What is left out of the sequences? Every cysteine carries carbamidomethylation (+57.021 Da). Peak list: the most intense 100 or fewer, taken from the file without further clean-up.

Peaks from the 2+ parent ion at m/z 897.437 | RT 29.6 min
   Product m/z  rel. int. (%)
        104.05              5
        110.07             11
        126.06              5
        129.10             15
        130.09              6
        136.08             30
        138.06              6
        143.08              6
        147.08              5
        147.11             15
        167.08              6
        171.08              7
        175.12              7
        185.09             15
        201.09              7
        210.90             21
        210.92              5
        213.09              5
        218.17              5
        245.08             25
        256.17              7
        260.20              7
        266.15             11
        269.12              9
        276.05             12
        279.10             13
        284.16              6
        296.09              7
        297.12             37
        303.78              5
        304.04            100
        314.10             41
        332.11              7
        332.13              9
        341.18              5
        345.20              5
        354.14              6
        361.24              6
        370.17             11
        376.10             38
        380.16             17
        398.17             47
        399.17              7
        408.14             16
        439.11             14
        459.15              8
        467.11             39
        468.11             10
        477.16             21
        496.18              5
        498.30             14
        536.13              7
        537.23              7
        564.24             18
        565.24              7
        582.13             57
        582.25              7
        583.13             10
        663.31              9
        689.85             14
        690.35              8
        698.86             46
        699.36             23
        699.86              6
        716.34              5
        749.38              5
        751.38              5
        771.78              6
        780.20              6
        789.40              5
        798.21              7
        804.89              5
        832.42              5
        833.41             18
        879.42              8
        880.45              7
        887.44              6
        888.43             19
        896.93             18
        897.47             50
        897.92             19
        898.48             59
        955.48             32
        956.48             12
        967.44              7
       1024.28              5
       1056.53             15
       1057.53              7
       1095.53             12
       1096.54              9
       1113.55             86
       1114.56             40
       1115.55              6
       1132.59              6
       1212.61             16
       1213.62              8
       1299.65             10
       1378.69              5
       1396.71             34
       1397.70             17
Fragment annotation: 110.07 immonium H, 129.10 y1-H2O, 130.09 y1-NH3, 147.11 y1, 167.08 internal PS-H2O, 185.09 internal PS, 260.20 y2, 266.15 internal PSV-H2O, 269.12 a3, 284.16 internal PSV, 297.12 b3, 341.18 internal PSVG, 354.14 internal TDH, 361.24 y3, 370.17 a4, 380.16 b4-H2O, 398.17 b4, 399.17 b4+i, 498.30 y4, 564.24 b6-H2O, 565.24 b6-H2O+i, 582.25 b6, 663.31 b7-H2O, 689.85 y14-H2O²⁺, 690.35 y14-H2O²⁺+i, 698.86 y14²⁺, 699.36 y14²⁺+i, 699.86 y14²⁺+2i, 749.38 y15²⁺, 804.89 y16-NH3²⁺, 833.41 y17-NH3²⁺, 880.45 y8-H2O, 888.43 parent-H2O²⁺, 955.48 y9, 956.48 y9+i, 1056.53 y10, 1057.53 y10+i, 1095.53 y11-H2O, 1096.54 y11-H2O+i, 1113.55 y11, 1114.56 y11+i, 1212.61 y12, 1213.62 y12+i, 1299.65 y13, 1378.69 y14-H2O, 1396.71 y14, 1397.70 y14+i
Interpretation: [-17.0265]-QGQTPSVGTGPSTDHTLK (prob. 0.99)
Formula: C75H120N22O29
Share of listed intensity explained: 48%
Bonds covered: 11 of 17
Protein match: MAM and LDL-receptor class A domain-containing protein 2-like (LOC116297172, A0A6P8I808)
Residues: 7687-7704

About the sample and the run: The biological source of the sample is Actinia fragacea. Proteolytic enzyme: trypsin. Fragmentation: HCD; instrument: Q Exactive HF.